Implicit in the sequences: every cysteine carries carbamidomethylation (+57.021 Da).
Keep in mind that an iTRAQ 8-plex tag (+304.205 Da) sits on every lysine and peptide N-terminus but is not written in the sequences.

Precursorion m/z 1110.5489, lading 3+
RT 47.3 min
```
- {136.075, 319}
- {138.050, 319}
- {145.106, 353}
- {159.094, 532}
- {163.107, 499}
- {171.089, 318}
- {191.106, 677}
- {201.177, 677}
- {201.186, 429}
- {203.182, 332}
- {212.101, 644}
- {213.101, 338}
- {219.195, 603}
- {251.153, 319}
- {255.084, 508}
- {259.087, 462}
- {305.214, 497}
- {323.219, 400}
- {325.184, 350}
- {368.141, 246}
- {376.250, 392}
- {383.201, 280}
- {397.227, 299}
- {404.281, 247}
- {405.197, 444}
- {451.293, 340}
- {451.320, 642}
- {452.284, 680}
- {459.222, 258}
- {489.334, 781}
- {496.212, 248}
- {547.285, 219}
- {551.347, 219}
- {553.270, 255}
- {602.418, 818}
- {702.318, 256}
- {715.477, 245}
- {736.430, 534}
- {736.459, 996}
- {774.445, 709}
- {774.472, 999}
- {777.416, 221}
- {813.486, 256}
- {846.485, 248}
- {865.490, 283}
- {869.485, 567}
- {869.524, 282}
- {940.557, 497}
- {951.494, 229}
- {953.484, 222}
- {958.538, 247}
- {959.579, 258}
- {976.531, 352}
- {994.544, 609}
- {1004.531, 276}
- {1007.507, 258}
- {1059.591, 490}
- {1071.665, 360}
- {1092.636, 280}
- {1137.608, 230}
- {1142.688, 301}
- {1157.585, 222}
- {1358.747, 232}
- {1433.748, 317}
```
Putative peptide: ALLGDPSLASEFDDPNILYEEPSTK
Estimated confidence: 0.99
Modified residues: only the fixed ones | Intensity explained: 32% | Backbone bonds with an ion: 12 of 24 | Neutral mass: 3328.625 Da | Order taken from the database: G4-D5, P6-S7, L8-A9, S10-E11, F12-L18, P22-T24
Labelled peaks: immonium Y = 136.075, cleaved tag = 305.214, b1 = 376.250, y1 = 451.320, b2 = 489.334, b3 = 602.418, y4 = 736.459, b5 = 774.472, y5 = 865.490, b7-H2O = 940.557, b7 = 958.538, y6-H2O = 976.531, y6 = 994.544, b9 = 1142.688, y7 = 1157.585, b11 = 1358.747

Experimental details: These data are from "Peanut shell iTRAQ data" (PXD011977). Organism(s): Arachis hypogaea. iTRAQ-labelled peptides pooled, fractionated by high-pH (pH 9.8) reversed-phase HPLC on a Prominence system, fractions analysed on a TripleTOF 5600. Conditions of this sample: run type: fraction series; material: shell; extract: high-pH reversed-phase peptide fraction; itraq channels: mixed treatment conditions. Digestion: trypsin. The measurements were made on TripleTOF 5600.